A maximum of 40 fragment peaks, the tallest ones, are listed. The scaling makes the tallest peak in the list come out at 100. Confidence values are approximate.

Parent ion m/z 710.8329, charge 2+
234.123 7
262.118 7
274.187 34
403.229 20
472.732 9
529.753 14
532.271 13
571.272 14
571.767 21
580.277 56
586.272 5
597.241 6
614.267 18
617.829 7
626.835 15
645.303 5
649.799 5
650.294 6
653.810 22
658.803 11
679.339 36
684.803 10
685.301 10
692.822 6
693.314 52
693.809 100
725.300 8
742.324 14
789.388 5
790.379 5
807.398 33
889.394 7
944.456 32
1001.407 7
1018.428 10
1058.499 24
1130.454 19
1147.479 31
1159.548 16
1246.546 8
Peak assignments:
y9++	580.277
y5	679.339
y2	274.187
y6	807.398
y7	944.456
b9	1147.479
y8	1058.499
y10++	653.810
y9-NH3++	571.767
y3	403.229
b9-NH3	1130.454
b5	614.267
y9	1159.548
y8++	529.753
b6	742.324
y9-H2O++	571.272
y4	532.271
b8	1018.428
y7++	472.732
b10	1246.546
b6-NH3	725.300
b7	889.394
a2	234.123
b2	262.118
b8-NH3	1001.407
b5-NH3	597.241
y10-NH3++	645.303
y6-H2O	789.388
y6-NH3	790.379
a5	586.272
Candidate: NFTNHQFEQ(deam)VR [99%]
Chemical formula: C62H89N19O20
Precursor mass error: -1.3 ppm
Explained intensity: 69%
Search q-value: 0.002
Observed mass: 1419.651 Da
Order not fixed by the main ion series: none

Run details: Experimental condition: organism: acid mine drainage microbial community; material: biofilm; time: time point 0; setting: laboratory bioreactor, 40 °C, aerobic. The protein sample was treated with trypsin for digestion. Note that the data were acquired on LTQ Orbitrap Velos with CID fragmentation.